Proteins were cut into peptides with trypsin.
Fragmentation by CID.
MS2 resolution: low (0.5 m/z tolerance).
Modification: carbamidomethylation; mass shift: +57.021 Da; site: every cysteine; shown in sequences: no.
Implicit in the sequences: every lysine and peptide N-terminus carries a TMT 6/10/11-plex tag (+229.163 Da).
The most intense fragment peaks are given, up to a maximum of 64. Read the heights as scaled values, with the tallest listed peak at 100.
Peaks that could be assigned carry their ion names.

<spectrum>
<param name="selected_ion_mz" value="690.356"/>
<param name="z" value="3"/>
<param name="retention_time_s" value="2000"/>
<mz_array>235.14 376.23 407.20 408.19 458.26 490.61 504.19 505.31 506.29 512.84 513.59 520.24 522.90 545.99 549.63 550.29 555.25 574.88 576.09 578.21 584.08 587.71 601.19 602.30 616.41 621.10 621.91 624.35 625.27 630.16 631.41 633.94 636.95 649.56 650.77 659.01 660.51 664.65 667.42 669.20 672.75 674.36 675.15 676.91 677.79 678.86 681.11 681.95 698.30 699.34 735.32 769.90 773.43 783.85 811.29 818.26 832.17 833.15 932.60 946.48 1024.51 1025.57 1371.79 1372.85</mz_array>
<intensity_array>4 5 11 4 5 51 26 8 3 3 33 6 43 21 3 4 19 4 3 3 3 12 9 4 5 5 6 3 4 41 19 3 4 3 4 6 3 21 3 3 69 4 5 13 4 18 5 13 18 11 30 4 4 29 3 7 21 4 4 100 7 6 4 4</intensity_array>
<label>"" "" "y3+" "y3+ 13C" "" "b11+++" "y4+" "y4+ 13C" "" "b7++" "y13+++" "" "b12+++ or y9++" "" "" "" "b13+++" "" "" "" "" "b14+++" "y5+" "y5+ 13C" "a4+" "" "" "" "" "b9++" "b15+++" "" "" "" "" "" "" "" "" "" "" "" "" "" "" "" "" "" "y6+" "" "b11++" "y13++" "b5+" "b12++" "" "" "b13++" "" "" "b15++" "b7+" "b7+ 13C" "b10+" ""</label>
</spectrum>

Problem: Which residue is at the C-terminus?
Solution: The residue is cysteine (C).

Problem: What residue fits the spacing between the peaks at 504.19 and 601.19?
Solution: Spacing 97.00 -> proline (P), residue mass 97.05.

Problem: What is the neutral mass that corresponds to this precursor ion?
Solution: 2068.046 Da, calculated as (m/z − 1.00728) × 3.

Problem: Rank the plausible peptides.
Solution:
#1 TVTIENHPHLPPPPMC, probability 99%

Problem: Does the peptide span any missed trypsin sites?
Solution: No missed sites.

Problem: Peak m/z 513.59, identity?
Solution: The peak at m/z 513.59 belongs to y13+++, i.e. the last 13 residues (IENHPHLPPPPMC), charge 3+.